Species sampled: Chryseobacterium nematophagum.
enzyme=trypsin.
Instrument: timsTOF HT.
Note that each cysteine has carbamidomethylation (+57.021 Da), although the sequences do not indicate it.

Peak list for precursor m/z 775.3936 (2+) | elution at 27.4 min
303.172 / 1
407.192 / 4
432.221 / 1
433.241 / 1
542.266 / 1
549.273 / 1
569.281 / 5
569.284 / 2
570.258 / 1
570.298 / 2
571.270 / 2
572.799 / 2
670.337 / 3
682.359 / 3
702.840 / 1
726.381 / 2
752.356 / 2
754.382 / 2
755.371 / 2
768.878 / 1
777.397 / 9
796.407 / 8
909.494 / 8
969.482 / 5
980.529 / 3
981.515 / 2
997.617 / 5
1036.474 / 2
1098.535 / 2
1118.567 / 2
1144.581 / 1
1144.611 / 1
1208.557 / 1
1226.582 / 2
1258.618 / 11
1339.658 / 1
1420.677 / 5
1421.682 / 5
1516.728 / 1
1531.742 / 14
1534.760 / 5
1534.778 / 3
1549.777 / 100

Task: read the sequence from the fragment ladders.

The precursor's neutral mass is 1548.773 Da, given m/z 775.3936 and charge 2+.

y series read C-terminus first; origin at water plus a proton (19.018):
y(n) 432.221: +413.203 = residues left unassigned
y(n) 569.281: +137.060 = H
y(n) 682.359: +113.078 = L/I
y(n) 796.407: +114.048 = N
y(n) 909.494: +113.087 = L/I
y(n) 980.529: +71.035 = A
y(n) 1258.618: +278.089 = possibly D + Y, or F + M, or M + M(+15.99)
y(n) 1421.682: +163.064 = Y
Between the last y ion and the whole peptide (MH+): 128.10 = K

b series read N-terminus first; origin at a proton (1.007):
b(n) 407.192: +406.185 = residues left unassigned
b(n) 570.258: +163.066 = Y
b(n) 754.382: +184.124 = possibly A + L/I
b(n) 981.515: +227.133 = possibly A + R, or L/I + N, or Q + V
b(n) 1118.567: +137.052 = H
Last b ion to whole peptide (MH+, less water): 413.20 = residues left unassigned

Given the precursor mass, the b ion at 407.192 and the y ion at 1258.618 break bonds that are 115.02 apart: D

Result: KYDYALNLH<gap 413.203>, incomplete where a mass is shown. Mass does not tell L from I, so L stands for either.

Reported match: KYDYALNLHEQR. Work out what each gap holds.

413.203 = EQR (calculated 413.202)
Its calculated mass is 1548.768 Da, and the precursor gives 1548.773.

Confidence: 0.99
Fragment assignments: 407.192 [b_3] | 432.221 [y_3] | 542.266 [a_4] | 569.281 [y_4] | 570.258 [b_4] | 682.359 [y_5] | 702.840 [y_11-NH3++] | 726.381 [a_6] | 754.382 [b_6] | 796.407 [y_6] | 909.494 [y_7] | 980.529 [y_8] | 981.515 [b_8] | 1118.567 [b_9] | 1258.618 [y_10] | 1421.682 [y_11] | 1549.777 [prec]